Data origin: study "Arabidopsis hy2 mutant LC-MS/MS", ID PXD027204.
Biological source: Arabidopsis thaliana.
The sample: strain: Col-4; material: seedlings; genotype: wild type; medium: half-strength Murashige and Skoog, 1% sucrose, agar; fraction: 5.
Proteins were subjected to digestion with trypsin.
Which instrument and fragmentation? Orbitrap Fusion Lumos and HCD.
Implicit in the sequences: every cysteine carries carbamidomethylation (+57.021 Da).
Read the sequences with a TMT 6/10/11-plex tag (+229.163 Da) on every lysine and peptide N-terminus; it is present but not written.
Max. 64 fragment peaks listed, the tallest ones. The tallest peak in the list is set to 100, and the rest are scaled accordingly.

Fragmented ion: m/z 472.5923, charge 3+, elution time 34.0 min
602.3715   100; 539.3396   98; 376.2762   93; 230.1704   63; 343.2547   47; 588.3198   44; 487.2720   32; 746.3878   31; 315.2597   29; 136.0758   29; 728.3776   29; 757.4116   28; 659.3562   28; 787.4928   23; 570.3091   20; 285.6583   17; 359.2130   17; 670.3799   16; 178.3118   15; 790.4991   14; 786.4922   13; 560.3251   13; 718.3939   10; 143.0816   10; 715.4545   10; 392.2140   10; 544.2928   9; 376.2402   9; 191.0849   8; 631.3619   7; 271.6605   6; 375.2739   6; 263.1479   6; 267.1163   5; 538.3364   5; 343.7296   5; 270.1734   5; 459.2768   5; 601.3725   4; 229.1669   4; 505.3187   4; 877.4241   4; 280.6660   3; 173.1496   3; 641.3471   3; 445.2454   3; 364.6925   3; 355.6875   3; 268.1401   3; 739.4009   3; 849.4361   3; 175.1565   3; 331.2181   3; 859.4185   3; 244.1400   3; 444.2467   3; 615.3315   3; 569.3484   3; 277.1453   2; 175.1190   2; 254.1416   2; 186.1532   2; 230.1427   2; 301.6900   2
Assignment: EQTASMYK - 0.99
Modified residues: only the fixed ones
Chemical formula: C56[13C]8H104N12[15N]2O19S
Calculated mass: 1414.7532 Da
Precursor mass error: +1.3 ppm
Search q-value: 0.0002
Measured neutral mass: 1414.755 Da
Explained peaks:
376.2762 → y1
539.3396 → y2
270.1734 → y2(2+)
670.3799 → y3
757.4116 → y4
359.2130 → b1
487.2720 → b2
588.3198 → b3
659.3562 → b4
746.3878 → b5
877.4241 → b6
739.4009 → y4-H2O
570.3091 → b3-H2O
641.3471 → b4-H2O
728.3776 → b5-H2O
859.4185 → b6-H2O
331.2181 → a1
459.2768 → a2
560.3251 → a3
631.3619 → a4
718.3939 → a5
849.4361 → a6
136.0758 → immonium Y
230.1704 → tag ion